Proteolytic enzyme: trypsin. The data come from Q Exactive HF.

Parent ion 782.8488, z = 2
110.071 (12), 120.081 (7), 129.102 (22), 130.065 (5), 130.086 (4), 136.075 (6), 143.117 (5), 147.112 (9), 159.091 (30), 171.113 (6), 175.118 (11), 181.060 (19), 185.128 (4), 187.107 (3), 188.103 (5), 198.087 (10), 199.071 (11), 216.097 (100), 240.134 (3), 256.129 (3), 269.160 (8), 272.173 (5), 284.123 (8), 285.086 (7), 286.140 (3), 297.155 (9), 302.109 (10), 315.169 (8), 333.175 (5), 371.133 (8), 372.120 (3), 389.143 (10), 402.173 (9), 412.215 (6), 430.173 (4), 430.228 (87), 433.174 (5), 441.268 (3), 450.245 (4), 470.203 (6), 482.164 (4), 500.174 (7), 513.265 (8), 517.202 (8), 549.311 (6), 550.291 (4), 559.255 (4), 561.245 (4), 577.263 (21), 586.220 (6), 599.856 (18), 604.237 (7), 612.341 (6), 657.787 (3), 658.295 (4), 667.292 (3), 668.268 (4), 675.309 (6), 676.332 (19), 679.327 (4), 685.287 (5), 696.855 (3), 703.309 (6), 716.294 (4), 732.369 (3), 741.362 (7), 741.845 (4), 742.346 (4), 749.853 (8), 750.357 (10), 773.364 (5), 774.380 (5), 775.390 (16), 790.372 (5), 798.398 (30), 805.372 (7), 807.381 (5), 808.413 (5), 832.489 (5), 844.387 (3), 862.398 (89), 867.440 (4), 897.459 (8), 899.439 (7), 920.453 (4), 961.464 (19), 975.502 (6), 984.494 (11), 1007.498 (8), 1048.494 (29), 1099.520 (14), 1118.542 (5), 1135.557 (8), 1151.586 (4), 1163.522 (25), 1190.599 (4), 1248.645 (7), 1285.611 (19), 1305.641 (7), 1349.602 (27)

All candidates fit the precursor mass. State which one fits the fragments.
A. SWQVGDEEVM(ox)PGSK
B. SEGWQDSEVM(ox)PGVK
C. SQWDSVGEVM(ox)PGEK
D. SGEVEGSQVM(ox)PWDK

Selected: C, SQWDSVGEVM(ox)PGEK. In terms of matched b and y ions, the counts are 3 for A, 2 for B, 17 for C and 1 for D.

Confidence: 99%
Peak labels: {"147.11": "y1 +K", "333.18": "y3 +GE", "430.23": "y4 +P", "577.26": "y5 +M(ox)", "676.33": "y6 +V", "805.37": "y7 +E", "862.40": "y8 +G", "961.46": "y9 +V", "1048.49": "y10 +S", "1163.52": "y11 +D", "1349.60": "y12 +W", "675.31": "y12^2", "216.10": "b2 +SQ", "402.17": "b3 +W", "517.20": "b4 +D", "604.24": "b5 +S", "703.31": "b6 +V", "129.10": "y1-H2O", "130.09": "y1-NH3", "315.17": "y3-H2O", "412.22": "y4-H2O", "513.27": "y5-CH4SO", "559.26": "y5-H2O", "798.40": "y8-CH4SO", "844.39": "y8-H2O", "897.46": "y9-CH4SO", "984.49": "y10-CH4SO", "1099.52": "y11-CH4SO", "1285.61": "y12-CH4SO", "198.09": "b2-H2O", "199.07": "b2-NH3", "500.17": "b4-NH3", "586.22": "b5-H2O", "685.29": "b6-H2O", "188.10": "a2", "187.11": "int. SV", "284.12": "int. PGE", "286.14": "int. VGE", "371.13": "int. WDS-H2O", "389.14": "int. WDS", "430.17": "int. QWD", "433.17": "int. GEVM(ox)", "159.09": "immonium W"}